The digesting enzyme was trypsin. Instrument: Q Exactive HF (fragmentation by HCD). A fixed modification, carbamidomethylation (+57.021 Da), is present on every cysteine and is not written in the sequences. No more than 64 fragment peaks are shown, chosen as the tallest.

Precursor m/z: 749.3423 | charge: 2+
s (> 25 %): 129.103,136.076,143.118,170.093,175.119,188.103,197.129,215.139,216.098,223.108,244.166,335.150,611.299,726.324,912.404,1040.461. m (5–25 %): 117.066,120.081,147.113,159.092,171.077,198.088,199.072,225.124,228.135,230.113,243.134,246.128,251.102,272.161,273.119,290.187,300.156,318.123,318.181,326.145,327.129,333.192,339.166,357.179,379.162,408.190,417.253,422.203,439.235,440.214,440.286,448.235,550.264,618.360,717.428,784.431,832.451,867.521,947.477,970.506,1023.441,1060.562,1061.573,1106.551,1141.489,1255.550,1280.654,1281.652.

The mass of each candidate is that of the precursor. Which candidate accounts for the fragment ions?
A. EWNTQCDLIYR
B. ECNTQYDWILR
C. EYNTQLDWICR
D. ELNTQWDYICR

Option D.

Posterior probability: 0.99
Peak assignments: imm Y at 136.076, imm W at 159.092, y1 at 175.119, int. NT-CO at 188.103, int. NT-H2O at 198.088, a2 at 215.139, int. NT at 216.098, b2-H2O at 225.124, int. LN at 228.135, int. TQ at 230.113, b2 at 243.134, y2-NH3 at 318.123, y2 at 335.150, b3-H2O at 339.166, b3 at 357.179, b4-H2O at 440.214, y3 at 448.235, y4 at 611.299, y5 at 726.324, y6 at 912.404, y7-NH3 at 1023.441, y7 at 1040.461, y9 at 1255.550